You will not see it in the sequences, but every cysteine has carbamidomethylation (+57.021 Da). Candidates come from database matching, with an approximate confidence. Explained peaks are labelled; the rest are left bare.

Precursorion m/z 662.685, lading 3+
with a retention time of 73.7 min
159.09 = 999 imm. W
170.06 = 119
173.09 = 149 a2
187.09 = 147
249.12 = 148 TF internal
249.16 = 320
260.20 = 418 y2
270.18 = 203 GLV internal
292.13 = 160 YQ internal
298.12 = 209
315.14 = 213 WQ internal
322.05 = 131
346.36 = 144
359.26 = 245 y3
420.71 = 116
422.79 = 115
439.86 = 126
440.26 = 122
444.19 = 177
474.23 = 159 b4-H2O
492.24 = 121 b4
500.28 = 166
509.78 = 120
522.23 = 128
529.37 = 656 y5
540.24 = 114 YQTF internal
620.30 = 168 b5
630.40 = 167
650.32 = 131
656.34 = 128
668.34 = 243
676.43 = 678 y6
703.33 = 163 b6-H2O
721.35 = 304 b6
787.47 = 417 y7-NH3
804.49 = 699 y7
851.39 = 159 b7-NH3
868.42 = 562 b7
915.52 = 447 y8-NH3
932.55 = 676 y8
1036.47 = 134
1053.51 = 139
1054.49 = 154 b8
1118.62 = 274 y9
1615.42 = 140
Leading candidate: AEKYQTFWQQFGLVLK
Match probability: 0.99
Mods: none | Chemical formula: C96H140N22O24 | Theoretical neutral mass: 1985.0411 Da | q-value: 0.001 | Specificity: one end was not made by the enzyme

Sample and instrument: Digestion of the proteins employed trypsin. Fragmentation by HCD; spectra measured on Orbitrap Fusion Lumos.